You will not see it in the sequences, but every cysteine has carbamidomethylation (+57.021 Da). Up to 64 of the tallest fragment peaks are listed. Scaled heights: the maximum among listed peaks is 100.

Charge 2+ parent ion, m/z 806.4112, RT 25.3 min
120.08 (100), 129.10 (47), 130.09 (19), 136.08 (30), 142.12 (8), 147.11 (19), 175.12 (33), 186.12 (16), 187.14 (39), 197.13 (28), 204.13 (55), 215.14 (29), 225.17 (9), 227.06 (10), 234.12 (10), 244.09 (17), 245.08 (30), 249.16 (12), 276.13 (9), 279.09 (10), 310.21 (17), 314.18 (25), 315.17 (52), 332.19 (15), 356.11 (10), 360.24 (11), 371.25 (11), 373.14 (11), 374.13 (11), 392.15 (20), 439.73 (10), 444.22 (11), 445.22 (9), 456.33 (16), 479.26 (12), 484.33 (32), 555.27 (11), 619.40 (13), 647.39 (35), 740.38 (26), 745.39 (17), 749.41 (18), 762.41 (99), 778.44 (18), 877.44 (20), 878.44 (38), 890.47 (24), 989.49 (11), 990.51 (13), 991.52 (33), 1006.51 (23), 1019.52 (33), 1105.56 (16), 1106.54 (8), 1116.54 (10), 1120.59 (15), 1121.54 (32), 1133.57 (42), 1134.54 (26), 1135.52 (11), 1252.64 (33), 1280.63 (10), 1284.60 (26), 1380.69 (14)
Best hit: ITIYDQENFQGKR
Confidence: 99%
Next best: -
Mods: none
Molecular formula: C71H110N20O23
Monoisotopic mass: 1610.8053 Da
Error: +1.6 ppm
Intensity explained: 32%
From protein: Beta-crystallin A1 (Cryba1, P02525)
Residues: 16-28
Neutral mass: 1610.808 Da
Interpreted peaks: [(120.08, "Imm-F"), (136.08, "Imm-Y"), (175.12, "y1"), (187.14, "a2"), (197.13, "b2-H2O"), (215.14, "b2"), (310.21, "b3-H2O"), (314.18, "int QGK"), (360.24, "y3"), (439.73, "y7++"), (749.41, "y6"), (878.44, "y7"), (989.49, "y8-NH3"), (1006.51, "y8"), (1121.54, "y9"), (1284.60, "y10")]

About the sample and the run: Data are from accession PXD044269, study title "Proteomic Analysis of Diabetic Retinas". The material is from Mus musculus. Enzyme used for proteolysis: trypsin. MS instrument: LTQ Orbitrap Velos | fragmentation: HCD.